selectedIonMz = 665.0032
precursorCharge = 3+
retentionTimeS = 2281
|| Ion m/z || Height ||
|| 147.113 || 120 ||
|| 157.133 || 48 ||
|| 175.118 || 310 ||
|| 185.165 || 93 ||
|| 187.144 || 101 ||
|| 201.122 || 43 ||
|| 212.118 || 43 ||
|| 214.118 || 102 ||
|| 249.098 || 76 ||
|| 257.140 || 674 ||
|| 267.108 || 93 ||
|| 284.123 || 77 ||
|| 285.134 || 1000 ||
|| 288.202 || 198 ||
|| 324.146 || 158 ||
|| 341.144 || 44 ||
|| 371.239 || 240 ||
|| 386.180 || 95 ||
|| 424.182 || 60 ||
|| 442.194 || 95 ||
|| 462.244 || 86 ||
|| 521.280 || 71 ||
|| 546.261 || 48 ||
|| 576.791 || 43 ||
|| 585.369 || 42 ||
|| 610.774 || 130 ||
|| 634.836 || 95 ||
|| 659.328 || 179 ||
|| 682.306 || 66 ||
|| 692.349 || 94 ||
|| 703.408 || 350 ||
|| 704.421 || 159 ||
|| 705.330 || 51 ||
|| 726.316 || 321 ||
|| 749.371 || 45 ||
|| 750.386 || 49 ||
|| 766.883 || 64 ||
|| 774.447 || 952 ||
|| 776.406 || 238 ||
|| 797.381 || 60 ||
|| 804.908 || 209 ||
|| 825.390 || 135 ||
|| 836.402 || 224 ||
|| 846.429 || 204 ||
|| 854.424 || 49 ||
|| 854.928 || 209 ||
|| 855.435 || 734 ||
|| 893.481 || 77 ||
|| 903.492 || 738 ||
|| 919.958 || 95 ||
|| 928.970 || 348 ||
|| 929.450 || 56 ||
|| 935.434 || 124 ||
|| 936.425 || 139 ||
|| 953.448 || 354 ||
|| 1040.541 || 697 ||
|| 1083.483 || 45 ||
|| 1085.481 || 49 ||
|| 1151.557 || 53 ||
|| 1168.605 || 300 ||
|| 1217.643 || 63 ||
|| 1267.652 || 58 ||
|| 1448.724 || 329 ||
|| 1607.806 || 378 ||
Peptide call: HFTGPADVQHEAGTSGLLR - near certain, 99%
Mods: none
Theoretical neutral mass: 1991.9813 Da
Mass error: +3.2 ppm
Matched intensity: 63%
Backbone bonds with an ion: 10 of 18
From protein: Glutaminase A (SMACR_02525, A0A8S8ZQD4)
Position in protein: 219-237
Protein's organism: Sordaria macrospora
Precursor neutral mass: 1991.988 Da
Specificity: one end was not made by the enzyme
Stretches of unproven order: H1-F2, G4-D7, G13-L17
Fragment ions: 285.134 b2, 774.447 y8, 903.492 y9, 1040.541 y10, 257.140 a2, 1607.806 y16, 953.448 b9, 703.408 y7, 726.316 b7, 175.118 y1, 1168.605 y11, 854.928 y17 2+, 846.429 y17-NH3 2+, 288.202 y2, 659.328 p-NH3 3+, 936.425 b9-NH3, 825.390 b8, 935.434 b9-H2O, 386.180 b3, 919.958 y18-NH3 2+, 267.108 int(HE), 284.123 int(PAD), 249.098 int(HE-H2O), 766.883 y15-H2O 2+, 1267.652 y12, 1151.557 y11-NH3, 341.144 int(GPAD)

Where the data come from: The origin of the sample is Sordaria macrospora. Conditions of this sample: strain: R19027 (wild type); genotype: wild type; genome: PRJNA391581; material: mycelium; time: 7 days; medium: BMM liquid medium; method: trypsin digestion, pH 8. Enzymatic digestion was performed using trypsin.